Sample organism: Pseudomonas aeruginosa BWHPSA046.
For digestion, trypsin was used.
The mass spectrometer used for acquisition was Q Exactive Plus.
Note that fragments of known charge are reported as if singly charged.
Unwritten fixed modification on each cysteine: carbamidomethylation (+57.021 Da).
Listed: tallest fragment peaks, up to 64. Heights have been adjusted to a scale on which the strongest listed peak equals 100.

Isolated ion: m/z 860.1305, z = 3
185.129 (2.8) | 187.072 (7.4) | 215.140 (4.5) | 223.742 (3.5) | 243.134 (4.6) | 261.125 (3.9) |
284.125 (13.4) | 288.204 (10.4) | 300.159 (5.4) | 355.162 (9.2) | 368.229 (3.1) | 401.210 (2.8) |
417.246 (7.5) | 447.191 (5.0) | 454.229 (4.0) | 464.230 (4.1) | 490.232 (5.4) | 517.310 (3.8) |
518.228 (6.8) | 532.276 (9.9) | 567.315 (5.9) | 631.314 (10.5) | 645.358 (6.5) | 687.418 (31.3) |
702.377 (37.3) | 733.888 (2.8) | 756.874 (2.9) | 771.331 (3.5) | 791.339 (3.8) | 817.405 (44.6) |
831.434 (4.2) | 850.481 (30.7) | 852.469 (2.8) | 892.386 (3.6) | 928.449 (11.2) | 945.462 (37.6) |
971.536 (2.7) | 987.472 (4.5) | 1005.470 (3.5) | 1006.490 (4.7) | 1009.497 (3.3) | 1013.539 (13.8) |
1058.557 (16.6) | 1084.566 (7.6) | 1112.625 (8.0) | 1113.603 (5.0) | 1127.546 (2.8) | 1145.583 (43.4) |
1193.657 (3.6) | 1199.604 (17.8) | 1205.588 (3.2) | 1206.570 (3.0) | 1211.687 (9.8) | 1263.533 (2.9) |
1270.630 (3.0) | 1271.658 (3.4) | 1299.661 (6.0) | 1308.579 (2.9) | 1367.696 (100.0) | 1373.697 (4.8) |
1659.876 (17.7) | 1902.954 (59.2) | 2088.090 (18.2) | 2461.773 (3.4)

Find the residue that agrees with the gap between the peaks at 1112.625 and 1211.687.
The separation is 99.062, consistent with valine (V) at residue mass 99.068.

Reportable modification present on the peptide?
No, there is none to report.

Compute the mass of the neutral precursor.
It is 2577.370 Da, since (m/z − 1.00728) × 3 gives that value.

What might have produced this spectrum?
IEKDLLGTLEVPADAYYGIQTLR, probability 0.99

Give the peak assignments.
y2 (288.204); y4 (517.310); y6 (687.418); y7 (850.481); y8 (1013.539); y9 (1084.566); y10 (1199.604); y11 (1270.630); y12 (1367.696); y13++ (733.888); b2 (243.134); b10 (1112.625); b11 (1211.687); a2 (215.140); int PAD (284.125); int PADA (355.162); int PADAY (518.228)

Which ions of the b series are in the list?
b2, b10 and b11.

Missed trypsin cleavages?
The enzyme failed to cut after K3, giving a count of 1.

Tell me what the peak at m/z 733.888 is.
The signal at m/z 733.888 is annotated y13++: the last 13 residues (VPADAYYGIQTLR), charge 2+.

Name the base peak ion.
The peak at m/z 1367.696 is the ion y12, which here means the last 12 residues (PADAYYGIQTLR), charge 1+.